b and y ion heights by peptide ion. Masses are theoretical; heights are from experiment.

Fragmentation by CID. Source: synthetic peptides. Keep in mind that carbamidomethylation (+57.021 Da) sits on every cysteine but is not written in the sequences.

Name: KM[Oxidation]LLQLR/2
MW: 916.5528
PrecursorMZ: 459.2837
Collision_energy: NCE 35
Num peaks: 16
175.119 12 y1
265.176 1 y4^2
276.138 6 b2
288.203 8 y2
315.686 1 b5^2
321.719 1 y5^2
372.228 4 b6^2
389.222 4 b3
395.236 11 y6^2
416.262 21 y3
502.306 5 b4
529.346 31 y4
630.364 4 b5
642.430 85 y5
743.448 7 b6
789.465 100 y6

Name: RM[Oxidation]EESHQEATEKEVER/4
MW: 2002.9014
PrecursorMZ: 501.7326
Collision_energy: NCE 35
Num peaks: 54
175.119 6 y1
202.119 1 y3^2
217.097 1 b3^2
220.794 1 y5^3
263.808 1 y6^3
266.640 1 y4^2
297.491 1 y7^3
304.144 4 b2
304.162 4 y2
305.464 1 b7^3
325.134 1 b5^2
330.687 6 y5^2
364.184 1 y9^3
393.664 7 b6^2
395.209 3 y6^2
403.230 17 y3
405.840 1 b10^3
406.870 1 y10^3
433.186 3 b3
445.733 1 y7^2
448.854 1 b11^3
457.693 9 b7^2
481.251 1 y8^2
481.567 100 y12^3
491.553 2 b12^3
522.214 11 b8^2
524.581 3 y13^3
532.273 28 y4
534.567 7 b13^3
545.772 6 y9^2
557.733 10 b9^2
562.229 20 b4
567.590 6 b14^3
567.596 6 y14^3
609.802 19 y10^2
616.607 2 y15^3
649.261 10 b5
660.367 5 y5
672.778 15 b11^2
678.331 2 y11^2
736.825 5 b12^2
786.320 4 b6
786.368 4 y13^2
789.410 1 y6
890.458 1 y7
914.378 1 b7
915.402 1 b15^2
924.407 1 y15^2
961.495 1 y8
1043.421 1 b8
1090.537 1 y9
1114.458 1 b9
1215.506 1 b10
1218.596 1 y10

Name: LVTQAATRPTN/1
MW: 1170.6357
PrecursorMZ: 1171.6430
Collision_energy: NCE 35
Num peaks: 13
487.262 1 y4
513.303 7 b5
584.340 8 b6
588.310 3 y5
659.347 5 y6
685.388 6 b7
730.384 3 y7
841.489 100 b8
858.443 3 y8
938.542 1 b9
959.490 2 y9
1039.589 29 b10
1058.559 4 y10

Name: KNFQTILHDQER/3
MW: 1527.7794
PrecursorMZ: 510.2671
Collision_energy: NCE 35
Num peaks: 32
175.119 2 y1
243.145 1 b2
259.640 1 b4^2
304.162 1 y2
310.164 1 b5^2
342.657 16 y5^2
366.706 1 b6^2
390.214 2 b3
399.199 9 y6^2
423.248 1 b7^2
432.220 8 y3
455.741 3 y7^2
491.777 14 b8^2
506.265 1 y8^2
518.272 1 b4
547.247 16 y4
549.291 8 b9^2
570.294 4 y9^2
613.320 1 b10^2
619.320 5 b5
643.828 32 y10^2
677.841 8 b11^2
684.306 20 y5
700.849 100 y11^2
732.404 9 b6
797.390 10 y6
845.488 7 b7
910.474 1 y7
982.547 1 b8
1011.522 2 y8
1097.574 1 b9
1139.580 1 y9

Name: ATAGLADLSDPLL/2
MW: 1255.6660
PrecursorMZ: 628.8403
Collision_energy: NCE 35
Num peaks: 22
173.092 1 b2
244.129 1 b3
245.186 5 y2
301.151 2 b4
342.239 63 y3
414.235 31 b5
457.266 88 y4
485.272 32 b6
544.298 65 y5
600.299 100 b7
657.382 68 y6
713.383 69 b8
772.409 51 y7
800.415 94 b9
843.446 53 y8
915.442 99 b10
956.530 3 y9
1012.495 31 b11
1013.551 16 y10
1084.589 2 y11
1125.579 56 b12
1185.636 1 y12

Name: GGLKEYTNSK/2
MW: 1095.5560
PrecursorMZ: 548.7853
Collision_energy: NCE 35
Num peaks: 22
228.134 4 b3
234.145 28 y2
243.140 2 b5^2
324.671 1 b6^2
348.188 10 y3
356.229 9 b4
371.174 9 y6^2
375.195 4 b7^2
432.217 12 b8^2
435.222 31 y7^2
449.235 22 y4
485.272 27 b5
491.764 21 y8^2
520.275 53 y9^2
612.299 47 y5
648.335 20 b6
741.341 100 y6
749.383 14 b7
863.426 14 b8
869.436 22 y7
950.458 12 b9
982.520 1 y8

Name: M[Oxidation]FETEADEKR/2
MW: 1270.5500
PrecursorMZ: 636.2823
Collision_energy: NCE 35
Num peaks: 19
295.111 32 b2
303.214 35 y2
374.185 1 y6^2
424.154 37 b3
432.257 31 y3
489.230 14 y8^2
525.201 8 b4
547.283 22 y4
562.765 9 y9^2
618.321 63 y5
654.244 4 b5
725.281 4 b6
747.363 37 y6
840.308 13 b7
848.411 100 y7
969.351 11 b8
977.453 55 y8
1097.446 3 b9
1124.522 6 y9

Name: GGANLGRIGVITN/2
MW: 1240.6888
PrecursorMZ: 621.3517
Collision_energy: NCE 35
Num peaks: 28
186.087 1 b3
234.108 15 y2
300.130 2 b4
347.193 23 y3
370.214 1 b8^2
413.214 13 b5
415.248 1 y8^2
446.261 5 y4
448.259 16 b10^2
470.236 2 b6
503.282 7 y5
504.801 58 b11^2
528.812 3 y10^2
555.325 91 b12^2
564.330 3 y11^2
592.841 2 y12^2
616.366 1 y6
626.337 13 b7
739.421 30 b8
772.468 3 y7
796.442 16 b9
829.489 29 y8
895.511 100 b10
942.573 4 y9
1008.595 64 b11
1056.616 1 y10
1109.643 3 b12
1127.653 1 y11

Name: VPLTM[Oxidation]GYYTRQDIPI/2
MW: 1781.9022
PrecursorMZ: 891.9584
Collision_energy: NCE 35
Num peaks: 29
310.213 1 b3
342.239 1 y3
411.260 1 b4
558.296 1 b5
585.324 1 y5
599.800 1 b10^2
613.314 1 y10^2
615.317 1 b6
663.829 3 b11^2
721.343 32 b12^2
737.356 2 y12^2
741.425 3 y6
777.885 100 b13^2
778.380 100 b7
826.411 6 b14^2
842.424 6 y14^2
842.473 6 y7
941.444 2 b8
1005.536 5 y8
1042.491 1 b9
1168.600 1 y9
1198.593 2 b10
1225.621 3 y10
1326.651 1 b11
1372.657 1 y11
1441.678 4 b12
1473.704 1 y12
1554.762 56 b13
1586.788 1 y13